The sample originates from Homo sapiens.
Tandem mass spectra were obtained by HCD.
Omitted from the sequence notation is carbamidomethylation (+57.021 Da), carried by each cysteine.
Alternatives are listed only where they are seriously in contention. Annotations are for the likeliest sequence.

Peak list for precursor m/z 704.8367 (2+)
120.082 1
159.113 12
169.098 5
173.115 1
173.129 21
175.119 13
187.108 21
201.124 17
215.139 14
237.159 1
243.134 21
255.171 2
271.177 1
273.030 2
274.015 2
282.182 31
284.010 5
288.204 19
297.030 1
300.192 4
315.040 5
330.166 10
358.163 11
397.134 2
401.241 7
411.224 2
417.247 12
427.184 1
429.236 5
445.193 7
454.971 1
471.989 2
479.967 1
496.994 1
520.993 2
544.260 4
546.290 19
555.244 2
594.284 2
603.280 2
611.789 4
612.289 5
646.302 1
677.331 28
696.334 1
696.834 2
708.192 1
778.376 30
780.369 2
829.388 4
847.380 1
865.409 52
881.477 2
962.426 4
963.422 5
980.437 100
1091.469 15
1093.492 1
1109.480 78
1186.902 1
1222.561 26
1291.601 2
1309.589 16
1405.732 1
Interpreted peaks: 175.119 (y1 +R), 288.204 (y2 +I), 417.247 (y3 +E), 546.290 (y4 +E), 677.331 (y5 +M), 778.376 (y6 +T), 865.409 (y7 +S), 980.437 (y8 +D), 1109.480 (y9 +E), 555.244 (y9^2+), 1222.561 (y10 +L), 611.789 (y10^2+), 1309.589 (y11 +S), 187.108 (b2 +VS), 300.192 (b3 +L), 429.236 (b4 +E), 544.260 (b5 +D), 271.177 (y2-NH3), 962.426 (y8-H2O), 1091.469 (y9-H2O), 646.302 (y11-H2O^2+), 169.098 (b2-H2O), 282.182 (b3-H2O), 411.224 (b4-H2O), 159.113 (a2), 401.241 (a4), 173.129 (SL-CO internal), 201.124 (SL internal), 215.139 (LE-CO internal), 243.134 (LE internal), 330.166 (SLE internal), 358.163 (LED internal), 445.193 (SLED internal), 612.289 (y10^2+ iso1)
Proposed sequence: VSLEDSTMEEIR [very high, 99%]
Modifications: none
Formula: C57H97N15O24S
Theoretical neutral mass: 1407.6552 Da
Matched intensity: 91%
Cleavages seen: 11 of 11
Observed mass: 1407.659 Da
Order not fixed by the main ion series: none